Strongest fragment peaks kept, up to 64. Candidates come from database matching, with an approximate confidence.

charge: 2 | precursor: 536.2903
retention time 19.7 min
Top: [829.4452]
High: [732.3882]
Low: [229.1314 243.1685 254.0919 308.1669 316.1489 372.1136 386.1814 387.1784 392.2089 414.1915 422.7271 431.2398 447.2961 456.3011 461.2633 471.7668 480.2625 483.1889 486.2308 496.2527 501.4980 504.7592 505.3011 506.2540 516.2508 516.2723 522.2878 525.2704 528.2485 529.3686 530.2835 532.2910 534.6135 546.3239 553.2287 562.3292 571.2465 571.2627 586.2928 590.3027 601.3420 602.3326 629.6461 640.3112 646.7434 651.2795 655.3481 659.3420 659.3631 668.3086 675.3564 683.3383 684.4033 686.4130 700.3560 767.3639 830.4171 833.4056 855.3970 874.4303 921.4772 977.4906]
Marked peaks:
y5	546.32
y7	732.39
y8	829.45
y9^2+	471.77
y2-17	243.17
Peptide: ELPGETGQLK
Match probability: 99%
PTMs: none
Precursor mass error: +4.9 ppm
Explained intensity: 49%
Cleavages seen: 4 of 9
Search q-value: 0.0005

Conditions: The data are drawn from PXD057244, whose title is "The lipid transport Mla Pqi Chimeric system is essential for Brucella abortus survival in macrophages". Source species: Brucella abortus. Recorded for this sample: material: cell lysate; extract: Strep-tag affinity pull-down of MpcA (MagStrep XT beads). Protease used: trypsin. Instrument: timsTOF Pro.